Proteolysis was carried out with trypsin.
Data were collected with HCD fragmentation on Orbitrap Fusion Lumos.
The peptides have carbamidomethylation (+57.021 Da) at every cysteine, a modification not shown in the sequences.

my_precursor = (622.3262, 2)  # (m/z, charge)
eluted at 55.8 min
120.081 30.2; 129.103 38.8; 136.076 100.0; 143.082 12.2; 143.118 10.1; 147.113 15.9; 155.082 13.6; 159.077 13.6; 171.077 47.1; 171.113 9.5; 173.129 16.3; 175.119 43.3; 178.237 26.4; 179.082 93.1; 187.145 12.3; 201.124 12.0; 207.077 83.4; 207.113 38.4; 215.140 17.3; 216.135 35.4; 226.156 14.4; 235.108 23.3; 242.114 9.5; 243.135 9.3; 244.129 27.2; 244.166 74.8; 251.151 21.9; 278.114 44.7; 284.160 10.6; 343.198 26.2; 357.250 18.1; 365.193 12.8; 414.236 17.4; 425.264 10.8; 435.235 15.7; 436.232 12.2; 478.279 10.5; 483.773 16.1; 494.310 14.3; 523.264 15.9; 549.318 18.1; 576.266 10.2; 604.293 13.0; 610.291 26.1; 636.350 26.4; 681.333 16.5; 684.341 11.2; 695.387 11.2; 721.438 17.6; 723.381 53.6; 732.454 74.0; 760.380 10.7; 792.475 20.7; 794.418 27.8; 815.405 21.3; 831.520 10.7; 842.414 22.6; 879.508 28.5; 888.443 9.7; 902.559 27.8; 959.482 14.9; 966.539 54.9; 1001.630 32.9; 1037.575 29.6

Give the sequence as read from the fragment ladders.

Neutral mass 1242.638 Da (precursor m/z 622.3262, 2+).

y series (read from the C-terminus; start 19.018, water plus a proton):
y1 147.113: +128.095 = K
y2 244.166: +97.053 = P
y3 357.250: +113.084 = L/I
y4 494.310: +137.060 = H
y6 721.438: +227.128 = a gap that could be A + R, or L/I + N, or Q + V
y7 792.475: +71.037 = A
y8 879.508: +87.033 = S
y9 966.539: +87.031 = S
y10 1037.575: +71.036 = A
The gap from the last y ion to the whole peptide (MH+) is 206.07, which corresponds to Y with the terminal +43.01

The b ions, taken from the N-terminus, build up from a proton (1.007):
b1 207.077: +206.070 = Y with the terminal +43.01
b2 278.114: +71.037 = A

Putting the steps together: (carb)-YASSA(227.128 Da)HLPK. This is not a full sequence. Mass does not tell L from I, so L stands for either.

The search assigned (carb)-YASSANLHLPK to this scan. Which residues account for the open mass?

- NL: calculated 227.127, observed 227.128
Total: 1242.636 Da calculated, 1242.638 Da from the precursor.

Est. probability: 85%
Assigned peaks: [(147.113, "y1 +K"), (244.166, "y2 +P"), (357.250, "y3 +L"), (494.310, "y4 +H"), (721.438, "y6 +NL"), (792.475, "y7 +A"), (879.508, "y8 +S"), (966.539, "y9 +S"), (483.773, "y9^2"), (1037.575, "y10 +A"), (207.077, "b1 +(carb)-Y"), (278.114, "b2 +A"), (129.103, "y1-H2O"), (226.156, "y2-H2O"), (179.082, "a1"), (365.193, "int. NLH"), (436.232, "int. ANLH"), (478.279, "int. NLHL"), (136.076, "Imm-Y")]